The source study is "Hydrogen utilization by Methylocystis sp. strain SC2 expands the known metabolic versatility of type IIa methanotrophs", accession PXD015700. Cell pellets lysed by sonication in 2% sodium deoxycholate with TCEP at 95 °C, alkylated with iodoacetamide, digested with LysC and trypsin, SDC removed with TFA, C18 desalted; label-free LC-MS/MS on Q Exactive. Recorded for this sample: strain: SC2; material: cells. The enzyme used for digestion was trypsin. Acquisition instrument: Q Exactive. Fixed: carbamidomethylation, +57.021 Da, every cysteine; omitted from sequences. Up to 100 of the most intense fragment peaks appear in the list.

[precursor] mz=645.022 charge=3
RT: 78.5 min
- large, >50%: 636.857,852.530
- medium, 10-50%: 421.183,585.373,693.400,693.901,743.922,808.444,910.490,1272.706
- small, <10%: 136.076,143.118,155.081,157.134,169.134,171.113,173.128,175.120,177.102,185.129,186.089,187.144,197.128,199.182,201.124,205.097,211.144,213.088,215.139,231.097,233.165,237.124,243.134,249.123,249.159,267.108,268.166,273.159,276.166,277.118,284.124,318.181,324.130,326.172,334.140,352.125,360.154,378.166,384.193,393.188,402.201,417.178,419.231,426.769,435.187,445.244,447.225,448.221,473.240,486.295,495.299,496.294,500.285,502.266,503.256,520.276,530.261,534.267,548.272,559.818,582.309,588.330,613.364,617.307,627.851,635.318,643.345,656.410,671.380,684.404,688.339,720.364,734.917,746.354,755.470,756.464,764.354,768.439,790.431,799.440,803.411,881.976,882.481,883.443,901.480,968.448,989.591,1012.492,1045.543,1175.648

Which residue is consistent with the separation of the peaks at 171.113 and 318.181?
Delta = 147.068; match: phenylalanine (F) (residue mass 147.068).

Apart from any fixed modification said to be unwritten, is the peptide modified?
No, none.

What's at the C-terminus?
R = arginine.

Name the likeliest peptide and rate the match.
LGFETLPGEHPVAPLVTR
ID confidence: 99%

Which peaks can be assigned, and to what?
y12++ 636.86
y8+ 852.53
y14++ 743.92
y12+ 1272.71
int(PGEH) 421.18
y15++ 808.44
y13++ M+1 693.90
y13++ 693.40
y5+ 585.37
y17++ 910.49
y15-H2O++ 799.44
int(FE) 277.12
y6+ 656.41
int(FE-CO) 249.12
y9++ 495.30
int(GF-CO) 177.10
y9+ 989.59
b2+ 171.11
int(GF) 205.10
int(PGE) 284.12
y1+ 175.12
b3+ 318.18
b5-H2O+ 530.26
int(FET) 378.17
int(TL-CO) 187.14
int(GFET) 435.19
y16++ M+1 882.48
y11++ 588.33
int(GFE) 334.14
y11+ 1175.65
int(FET-H2O) 360.15
y16++ 881.98
y9-H2O++ 486.30
int(ET-H2O) 213.09
y8++ 426.77
a4+ 419.23
int(EH) 267.11
int(PV-CO) 169.13
int(TL) 215.14
a2+ 143.12
b5+ 548.27
int(VT-CO) 173.13
y12-H2O++ 627.85
y17-H2O++ 901.48
b4+ 447.23
int(PV) 197.13
int(VT) 201.12
int(PGEHPV) 617.31
int(ET) 231.10
b6-H2O+ 643.35
y14-H2O++ 734.92
int(GEH) 324.13
y2+ 276.17
int(LPG) 268.17
a5+ 520.28
y10++ 559.82
int(PG) 155.08
int(LP) 211.14

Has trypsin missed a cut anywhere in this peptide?
Missed cleavages: none.